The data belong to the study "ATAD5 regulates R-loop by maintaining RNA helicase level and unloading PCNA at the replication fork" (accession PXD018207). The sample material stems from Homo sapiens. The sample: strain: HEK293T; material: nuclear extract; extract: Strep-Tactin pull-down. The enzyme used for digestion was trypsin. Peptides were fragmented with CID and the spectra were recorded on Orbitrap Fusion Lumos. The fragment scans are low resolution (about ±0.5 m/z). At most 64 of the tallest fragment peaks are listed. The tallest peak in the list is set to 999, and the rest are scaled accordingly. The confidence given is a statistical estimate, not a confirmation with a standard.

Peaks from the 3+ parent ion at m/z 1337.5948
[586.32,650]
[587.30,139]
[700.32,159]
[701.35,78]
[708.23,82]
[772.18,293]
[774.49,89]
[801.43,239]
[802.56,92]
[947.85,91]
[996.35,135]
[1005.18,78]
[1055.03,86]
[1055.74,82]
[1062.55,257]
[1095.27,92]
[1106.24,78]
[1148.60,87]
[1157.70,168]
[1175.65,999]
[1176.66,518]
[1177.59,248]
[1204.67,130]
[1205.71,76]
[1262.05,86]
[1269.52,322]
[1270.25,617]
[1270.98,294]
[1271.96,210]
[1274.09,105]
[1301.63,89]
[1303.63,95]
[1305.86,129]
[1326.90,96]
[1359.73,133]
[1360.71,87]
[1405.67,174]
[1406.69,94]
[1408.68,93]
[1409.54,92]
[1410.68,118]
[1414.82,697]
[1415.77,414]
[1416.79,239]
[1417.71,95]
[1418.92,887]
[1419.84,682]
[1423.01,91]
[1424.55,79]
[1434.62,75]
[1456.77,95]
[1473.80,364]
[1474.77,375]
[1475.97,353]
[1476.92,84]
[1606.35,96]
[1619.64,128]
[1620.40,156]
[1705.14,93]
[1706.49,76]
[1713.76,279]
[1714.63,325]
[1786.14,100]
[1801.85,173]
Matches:
- SLLESEDC(cam)KLPSNPC(cam)ATTNAC(triox)EKPIGSC(cam)VTNPC(cam)GPR	very weak, 35%
Neutral mass: 4009.763 Da
Fragment annotation:
mz,ion
586.32,y5
700.32,y6
801.43,y7
1204.67,y11
1414.82,y13
772.18,y14++
1055.03,y19++
1269.52,y23++
1326.90,y24++
1418.92,y26++
1619.64,y29++
1270.98,y34+++
774.49,b7
1062.55,b9
1175.65,b10
1359.73,b12
1473.80,b13
1801.85,b16
1095.27,b20++
1157.70,b10-H2O
1456.77,b13-NH3
587.30,y5 isotope
701.35,y6 isotope
802.56,y7 isotope
1176.66,b10 isotope
1205.71,y11 isotope
1360.71,b12 isotope
1415.77,y13 isotope